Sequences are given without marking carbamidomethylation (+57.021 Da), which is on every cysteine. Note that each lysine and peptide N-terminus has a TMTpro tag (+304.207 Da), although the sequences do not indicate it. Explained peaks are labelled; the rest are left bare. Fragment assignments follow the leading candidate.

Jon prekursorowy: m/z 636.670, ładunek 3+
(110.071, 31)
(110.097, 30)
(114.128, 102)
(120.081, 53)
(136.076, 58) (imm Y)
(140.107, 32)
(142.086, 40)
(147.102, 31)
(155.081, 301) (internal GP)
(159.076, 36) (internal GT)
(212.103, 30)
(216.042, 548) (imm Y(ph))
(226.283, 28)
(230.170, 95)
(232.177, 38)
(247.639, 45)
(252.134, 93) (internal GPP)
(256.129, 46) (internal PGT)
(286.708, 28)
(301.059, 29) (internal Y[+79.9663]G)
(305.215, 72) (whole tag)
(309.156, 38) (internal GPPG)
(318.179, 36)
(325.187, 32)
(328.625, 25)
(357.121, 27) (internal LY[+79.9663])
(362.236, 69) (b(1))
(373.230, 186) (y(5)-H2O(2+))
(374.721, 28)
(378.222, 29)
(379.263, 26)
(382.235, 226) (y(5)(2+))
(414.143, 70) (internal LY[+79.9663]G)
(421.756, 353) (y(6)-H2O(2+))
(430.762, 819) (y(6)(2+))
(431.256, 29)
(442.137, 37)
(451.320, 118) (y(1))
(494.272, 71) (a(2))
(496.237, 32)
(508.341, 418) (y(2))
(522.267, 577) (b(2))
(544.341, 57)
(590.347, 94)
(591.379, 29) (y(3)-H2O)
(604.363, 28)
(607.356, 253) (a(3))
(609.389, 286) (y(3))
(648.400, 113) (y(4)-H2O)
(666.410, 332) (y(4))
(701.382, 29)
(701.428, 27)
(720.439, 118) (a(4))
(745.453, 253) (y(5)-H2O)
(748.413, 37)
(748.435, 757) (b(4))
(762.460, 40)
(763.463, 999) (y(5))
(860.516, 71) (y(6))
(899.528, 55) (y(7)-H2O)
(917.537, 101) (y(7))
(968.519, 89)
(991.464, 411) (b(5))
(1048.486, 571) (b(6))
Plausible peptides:
1) GCLLY[+79.9663]GPPGTGK (very high)
Theoretical neutral mass: 1906.9873 Da
Cleavages seen: 10 of 11
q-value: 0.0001
Protein: 26S proteasome regulatory subunit 10B (PSMC6, P62333)
Residues: 169-180
Order not shown by the fragments: none

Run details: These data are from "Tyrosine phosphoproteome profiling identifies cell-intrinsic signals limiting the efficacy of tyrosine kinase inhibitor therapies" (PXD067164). Species: Homo sapiens. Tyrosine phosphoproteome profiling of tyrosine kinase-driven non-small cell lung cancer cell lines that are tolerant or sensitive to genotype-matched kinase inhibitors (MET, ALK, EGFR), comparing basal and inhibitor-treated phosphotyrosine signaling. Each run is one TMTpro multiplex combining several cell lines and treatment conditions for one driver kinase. Sample details: material: cultured cancer cells; medium: RPMI-1640 with 10% FBS; extract: phosphotyrosine peptide immunoprecipitation then Fe-NTA enrichment. Digest: trypsin. Instrument: Orbitrap Exploris 480, HCD.